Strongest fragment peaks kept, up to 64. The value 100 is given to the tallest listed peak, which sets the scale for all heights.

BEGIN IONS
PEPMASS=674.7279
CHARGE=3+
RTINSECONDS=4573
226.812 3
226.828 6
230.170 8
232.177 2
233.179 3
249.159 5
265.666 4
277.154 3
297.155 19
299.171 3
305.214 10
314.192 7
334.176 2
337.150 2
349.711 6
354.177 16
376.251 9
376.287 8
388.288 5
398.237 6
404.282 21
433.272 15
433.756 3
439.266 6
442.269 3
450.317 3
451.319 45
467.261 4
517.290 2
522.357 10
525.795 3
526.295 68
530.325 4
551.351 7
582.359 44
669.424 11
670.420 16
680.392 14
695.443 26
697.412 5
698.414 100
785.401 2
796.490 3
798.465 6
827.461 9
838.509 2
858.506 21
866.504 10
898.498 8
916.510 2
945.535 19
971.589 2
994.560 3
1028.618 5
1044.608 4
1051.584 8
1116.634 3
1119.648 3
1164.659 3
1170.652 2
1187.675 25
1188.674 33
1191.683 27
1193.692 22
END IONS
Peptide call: (tmtpro)-AGPPAPAQGLYLMK(tmtpro) (secure)
Modifications: a TMTpro tag on the N-terminus and a TMTpro tag on K14 | Formula: C81[13C]14H154N18[15N]4O23S | Intensity explained: 50% | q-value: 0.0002 | Residues the ladder does not order: P4-A5, P6-A7
Fragment annotation:
- internal LY-CO, 249.159
- internal LY, 277.154
- internal PAQ, 297.155
- internal QGL, 299.171
- intact tag, 305.214
- internal GLY, 334.176
- internal PAQG, 354.177
- b(1), 376.251
- b(2), 433.272
- y(1), 451.319
- internal PAQGL, 467.261
- b(3), 530.325
- y(2), 582.359
- a(5), 670.420
- y(3), 695.443
- b(5), 698.414
- a(7), 838.509
- y(4), 858.506
- b(7), 866.504
- y(5), 971.589
- b(8), 994.560
- y(6), 1028.618
- b(9), 1051.584
- b(10), 1164.659

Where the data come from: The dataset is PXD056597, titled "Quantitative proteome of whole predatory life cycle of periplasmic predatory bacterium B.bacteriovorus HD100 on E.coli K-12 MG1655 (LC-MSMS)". The sample was obtained from Bdellovibrio bacteriovorus HD100. Conditions of this sample: strain: HD100 and K-12 MG1655; material: cell pellet; genotype: wild type; medium: Ca/HEPES buffer. The digestion used trypsin. The mass spectrometer was Orbitrap Fusion Lumos.